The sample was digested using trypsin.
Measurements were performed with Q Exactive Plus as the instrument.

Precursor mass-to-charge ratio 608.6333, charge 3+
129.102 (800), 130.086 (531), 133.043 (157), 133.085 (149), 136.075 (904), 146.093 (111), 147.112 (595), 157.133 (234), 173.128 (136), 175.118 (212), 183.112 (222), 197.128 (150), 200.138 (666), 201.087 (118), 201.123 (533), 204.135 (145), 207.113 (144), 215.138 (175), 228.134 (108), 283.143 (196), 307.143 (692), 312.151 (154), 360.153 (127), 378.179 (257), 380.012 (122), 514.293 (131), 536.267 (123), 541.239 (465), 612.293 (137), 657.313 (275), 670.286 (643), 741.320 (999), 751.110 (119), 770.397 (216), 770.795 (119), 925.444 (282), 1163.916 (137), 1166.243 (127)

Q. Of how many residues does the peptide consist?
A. Number of residues: 17.

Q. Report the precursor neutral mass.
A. Result 1822.878 Da; calc: (m/z − 1.00728) × 3.

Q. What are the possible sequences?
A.
* VTGVEGNLEALAEYAC[+57.0215]K 0.99

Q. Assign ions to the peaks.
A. 129.102 y1-H2O, 130.086 y1-NH3, 133.043 immonium C(cam), 136.075 immonium Y, 147.112 y1, 173.128 a2, 183.112 b2-H2O, 200.138 internal-NL-CO, 201.087 internal-EA, 201.123 b2, 228.134 internal-NL, 307.143 y2, 378.179 y3, 541.239 y4, 657.313 b7, 670.286 y5, 741.320 y6, 770.397 b8, 925.444 y8

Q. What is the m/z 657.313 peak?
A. Peak at m/z 657.313, assigned b7: the first 7 residues (VTGVEGN), charge 1+.